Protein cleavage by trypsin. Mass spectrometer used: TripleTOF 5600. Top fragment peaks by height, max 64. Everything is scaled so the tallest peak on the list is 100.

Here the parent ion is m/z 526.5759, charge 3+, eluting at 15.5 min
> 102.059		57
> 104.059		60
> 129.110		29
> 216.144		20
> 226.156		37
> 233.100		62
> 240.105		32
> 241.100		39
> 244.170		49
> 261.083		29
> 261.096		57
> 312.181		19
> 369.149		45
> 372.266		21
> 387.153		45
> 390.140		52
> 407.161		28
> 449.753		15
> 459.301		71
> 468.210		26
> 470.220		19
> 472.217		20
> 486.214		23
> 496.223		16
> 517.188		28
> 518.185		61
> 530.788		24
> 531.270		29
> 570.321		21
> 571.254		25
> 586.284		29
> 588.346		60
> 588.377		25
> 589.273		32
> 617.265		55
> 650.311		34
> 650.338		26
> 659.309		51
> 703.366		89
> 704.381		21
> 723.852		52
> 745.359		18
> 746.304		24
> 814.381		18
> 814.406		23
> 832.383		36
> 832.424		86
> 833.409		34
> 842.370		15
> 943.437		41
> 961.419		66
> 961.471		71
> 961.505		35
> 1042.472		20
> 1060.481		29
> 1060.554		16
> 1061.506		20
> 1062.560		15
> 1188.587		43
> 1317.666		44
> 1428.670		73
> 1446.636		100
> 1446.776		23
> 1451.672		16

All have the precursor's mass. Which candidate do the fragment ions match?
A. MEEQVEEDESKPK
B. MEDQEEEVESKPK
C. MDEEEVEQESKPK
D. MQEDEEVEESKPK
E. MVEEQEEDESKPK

A

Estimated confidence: almost certain
Fragment assignments: y2 at 244.17, y3 at 372.27, y4 at 459.30, y5 at 588.35, y6 at 703.37, y7 at 832.42, y8 at 961.47, y9 at 1060.48, y9++ at 530.79, y10 at 1188.59, y11 at 1317.67, y11++ at 659.31, y12 at 1446.64, y12++ at 723.85, b2 at 261.10, b3 at 390.14, b4 at 518.19, b5 at 617.27, b6 at 746.30, y2-H2O at 226.16, y5-H2O at 570.32, y7-H2O at 814.41, y8-H2O at 943.44, y8-H2O++ at 472.22, y9-H2O at 1042.47, y10-NH3++ at 586.28, y11-H2O++ at 650.31, y12-H2O at 1428.67, a2 at 233.10, a5 at 589.27, internal EEQ-H2O at 369.15, internal EEQ at 387.15, immonium E at 102.06, y6 13C at 704.38